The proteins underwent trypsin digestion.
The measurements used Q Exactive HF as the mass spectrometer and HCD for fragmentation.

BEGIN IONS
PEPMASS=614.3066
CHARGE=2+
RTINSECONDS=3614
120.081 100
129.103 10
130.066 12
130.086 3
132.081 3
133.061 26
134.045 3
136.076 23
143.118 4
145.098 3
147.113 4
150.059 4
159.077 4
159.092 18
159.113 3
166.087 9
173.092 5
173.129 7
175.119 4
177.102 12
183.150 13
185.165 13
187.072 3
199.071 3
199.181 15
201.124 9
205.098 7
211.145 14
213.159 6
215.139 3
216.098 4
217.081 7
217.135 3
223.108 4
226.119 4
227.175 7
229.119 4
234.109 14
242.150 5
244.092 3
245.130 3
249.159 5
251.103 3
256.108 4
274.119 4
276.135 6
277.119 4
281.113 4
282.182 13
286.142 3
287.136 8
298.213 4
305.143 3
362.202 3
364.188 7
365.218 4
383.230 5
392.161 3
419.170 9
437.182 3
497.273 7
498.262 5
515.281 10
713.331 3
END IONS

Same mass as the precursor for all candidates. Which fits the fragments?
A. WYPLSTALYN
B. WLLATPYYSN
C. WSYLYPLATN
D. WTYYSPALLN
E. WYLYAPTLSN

Selected: C, WSYLYPLATN. Looking at matched b and y ions, we get 1 for A, 1 for B, 7 for C, 1 for D and 1 for E.

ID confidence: high
Peak identities: 133.061 is y1, 234.109 is y2, 305.143 is y3, 515.281 is y5, 274.119 is b2, 437.182 is b3, 713.331 is b5, 216.098 is y2-H2O, 217.081 is y2-NH3, 287.136 is y3-H2O, 497.273 is y5-H2O, 498.262 is y5-NH3, 256.108 is b2-H2O, 419.170 is b3-H2O, 282.182 is internal-PLA, 364.188 is internal-SYL, 383.230 is internal-PLAT, 136.076 is Y immonium, 159.092 is W immonium